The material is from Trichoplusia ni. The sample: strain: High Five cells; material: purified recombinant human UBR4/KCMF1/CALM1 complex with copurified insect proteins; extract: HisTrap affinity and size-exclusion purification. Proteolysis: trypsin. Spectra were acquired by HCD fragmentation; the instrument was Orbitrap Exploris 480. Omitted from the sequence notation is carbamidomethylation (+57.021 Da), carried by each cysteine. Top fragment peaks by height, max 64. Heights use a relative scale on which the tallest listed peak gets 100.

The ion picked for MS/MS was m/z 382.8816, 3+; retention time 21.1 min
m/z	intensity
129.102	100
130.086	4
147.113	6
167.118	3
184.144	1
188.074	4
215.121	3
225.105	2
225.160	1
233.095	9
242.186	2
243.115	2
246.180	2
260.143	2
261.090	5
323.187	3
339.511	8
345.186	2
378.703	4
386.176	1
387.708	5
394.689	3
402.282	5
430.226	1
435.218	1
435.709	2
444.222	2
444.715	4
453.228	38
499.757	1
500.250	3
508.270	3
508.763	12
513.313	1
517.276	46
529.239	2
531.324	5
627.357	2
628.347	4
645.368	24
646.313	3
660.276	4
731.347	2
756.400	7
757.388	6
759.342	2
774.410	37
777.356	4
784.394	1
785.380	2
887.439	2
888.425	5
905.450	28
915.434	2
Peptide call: IKMENERVK (0.99)
Bonds covered: 8 of 8; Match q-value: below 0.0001; Protein's organism: Trichoplusia ni; Precursor neutral mass: 1145.623 Da; Residues the ladder does not order: none
Identified fragments: 129.102: y1-H2O; 130.086: y1-NH3; 147.113: y1; 225.160: b2-NH3; 233.095: int ME-CO; 242.186: b2; 246.180: y2; 260.143: int KM; 261.090: int ME; 323.187: y5²⁺; 345.186: y8³⁺; 378.703: y6-H2O²⁺; 387.708: y6²⁺; 402.282: y3; 444.222: y7-H2O²⁺; 444.715: y7-NH3²⁺; 453.228: y7²⁺; 508.270: y8-H2O²⁺; 508.763: y8-NH3²⁺; 513.313: y4-H2O; 517.276: y8²⁺; 529.239: int ENER; 531.324: y4; 627.357: y5-H2O; 628.347: y5-NH3; 645.368: y5; 756.400: y6-H2O; 757.388: y6-NH3; 774.410: y6; 887.439: y7-H2O; 888.425: y7-NH3; 905.450: y7